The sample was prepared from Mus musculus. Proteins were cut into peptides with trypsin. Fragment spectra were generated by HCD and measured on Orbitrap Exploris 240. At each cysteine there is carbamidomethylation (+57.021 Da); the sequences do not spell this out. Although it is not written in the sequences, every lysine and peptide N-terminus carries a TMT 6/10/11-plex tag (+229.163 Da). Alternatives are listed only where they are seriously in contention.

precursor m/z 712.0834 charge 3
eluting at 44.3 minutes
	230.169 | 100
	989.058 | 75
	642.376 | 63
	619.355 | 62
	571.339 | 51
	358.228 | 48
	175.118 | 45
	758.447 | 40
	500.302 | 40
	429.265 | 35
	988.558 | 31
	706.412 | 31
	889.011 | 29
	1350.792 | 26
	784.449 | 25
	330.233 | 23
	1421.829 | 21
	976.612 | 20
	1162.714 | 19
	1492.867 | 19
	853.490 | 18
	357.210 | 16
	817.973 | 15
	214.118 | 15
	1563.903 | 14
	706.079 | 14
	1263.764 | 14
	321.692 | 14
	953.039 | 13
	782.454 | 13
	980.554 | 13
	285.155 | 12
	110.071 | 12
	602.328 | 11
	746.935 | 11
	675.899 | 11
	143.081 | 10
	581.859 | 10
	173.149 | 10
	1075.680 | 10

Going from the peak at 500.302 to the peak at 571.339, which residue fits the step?
The peaks are 71.037 apart, matching alanine (A) with residue mass 71.037.

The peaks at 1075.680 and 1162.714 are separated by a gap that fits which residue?
Taking the difference yields 87.034, in agreement with serine (S), residue mass 87.032.

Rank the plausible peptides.
QAAAAAASTSVKPIFSR (0.99)

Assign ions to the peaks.
mz,ion
175.118,y1
619.355,y5
976.612,y6
1075.680,y7
1162.714,y8
581.859,y8++
1263.764,y9
1350.792,y10
675.899,y10++
1421.829,y11
1492.867,y12
746.935,y12++
1563.903,y13
782.454,y13++
817.973,y14++
853.490,y15++
889.011,y16++
358.228,b1
429.265,b2
500.302,b3
571.339,b4
642.376,b5
784.449,b7
758.447,b12++
602.328,y5-NH3
330.233,a1
706.079,prec-H2O+++
706.412,prec-NH3+++
143.081,internal AA
214.118,internal AAA
285.155,internal AAAA
230.169,tag ion

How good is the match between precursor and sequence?
The calculated m/z is 712.0843, so the error is -1.3 ppm.

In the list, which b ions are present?
b1, b2, b3, b4, b5, b7 and b12.